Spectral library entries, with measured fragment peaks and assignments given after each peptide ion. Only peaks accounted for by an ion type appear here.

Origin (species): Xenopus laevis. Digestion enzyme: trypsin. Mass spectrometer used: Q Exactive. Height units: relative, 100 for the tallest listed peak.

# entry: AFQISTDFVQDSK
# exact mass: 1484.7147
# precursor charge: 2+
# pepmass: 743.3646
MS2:
{120.081, 41} = immonium F, {147.113, 7} = y1
{191.118, 70} = a2, {214.155, 23} = internal QI-CO
{219.113, 51} = b2, {234.145, 20} = y2
{242.150, 11} = internal QI, {276.134, 23} = internal FQ
{347.171, 87} = b3, {349.172, 18} = y3
{451.182, 7} = internal STDF, {460.200, 11} = y4-NH3
{477.231, 32} = y4, {576.299, 20} = y5
{625.308, 21} = y11-H2O++, {723.367, 25} = y6
{838.396, 21} = y7, {939.439, 26} = y8
{1008.460, 7} = y9-H2O, {1026.470, 100} = y9
{1139.560, 49} = y10, {1250.600, 9} = y11-NH3
Est. probability: 0.99

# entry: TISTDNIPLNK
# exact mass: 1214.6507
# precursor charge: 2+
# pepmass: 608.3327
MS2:
{86.097, 42} = immonium L/I, {87.056, 3} = immonium N
{130.086, 4} = y1-NH3, {147.113, 8} = y1
{187.144, 100} = a2, {189.087, 3} = internal ST
{201.124, 3} = internal IS, {215.139, 25} = b2
{261.155, 6} = y2, {325.187, 3} = internal NIP
{454.265, 4} = y4-NH3, {471.293, 41} = y4
{813.448, 5} = y7, {914.492, 3} = y8
{1001.530, 31} = y9
Est. probability: 0.99

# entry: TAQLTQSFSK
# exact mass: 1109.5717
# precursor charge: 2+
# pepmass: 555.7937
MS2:
{86.097, 16} = immonium L/I, {101.071, 100} = immonium Q
{120.081, 3} = immonium F, {130.086, 3} = y1-NH3
{145.097, 99} = a2, {147.113, 12} = y1
{173.092, 65} = b2, {200.103, 15} = internal AQ
{214.154, 11} = internal QL-CO, {230.113, 3} = internal TQ
{234.145, 22} = y2, {242.151, 6} = internal QL
{283.140, 3} = b3-H2O, {301.151, 28} = b3
{340.667, 3} = y6-NH3++, {349.178, 6} = y6++
{381.213, 14} = y3, {414.232, 5} = b4
{460.745, 57} = y8-H2O++, {468.242, 29} = y4
{469.748, 5} = y8++, {579.277, 6} = y5-NH3
{596.302, 15} = y5, {697.351, 65} = y6
{810.438, 64} = y7, {921.468, 27} = y8-NH3
{938.492, 32} = y8
Est. probability: 0.99

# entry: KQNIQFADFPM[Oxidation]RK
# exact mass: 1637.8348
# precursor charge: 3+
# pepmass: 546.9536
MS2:
{120.081, 100} = b2-H2O++, {240.134, 6} = b2-NH3
{242.155, 10} = y4-CH4SO++, {274.155, 22} = y4++
{298.164, 5} = b5-NH3++, {306.677, 11} = b5++
{315.689, 9} = y5-CH4SO++, {334.140, 8} = internal FAD
{347.688, 30} = y5++, {356.192, 8} = internal QNI
{405.202, 6} = y6++, {467.261, 8} = b4-NH3
{483.304, 29} = y4-CH4SO, {484.291, 19} = b4
{525.621, 6} = parent-CH4SO+++, {541.278, 6} = parent-NH3+++
{569.775, 6} = y9-NH3++, {578.293, 6} = y9++
{595.320, 13} = b5-NH3, {612.348, 24} = b5
{630.373, 18} = y5-CH4SO, {691.851, 7} = y11++
{694.371, 17} = y5, {723.882, 6} = y12-CH4SO++
{745.397, 18} = y6-CH4SO, {755.879, 7} = y12++
{759.420, 15} = b6, {809.398, 19} = y6
{816.435, 11} = y7-CH4SO, {880.439, 9} = y7
{945.476, 21} = b8, {963.511, 10} = y8-CH4SO
{1027.490, 10} = y8
Est. probability: 0.99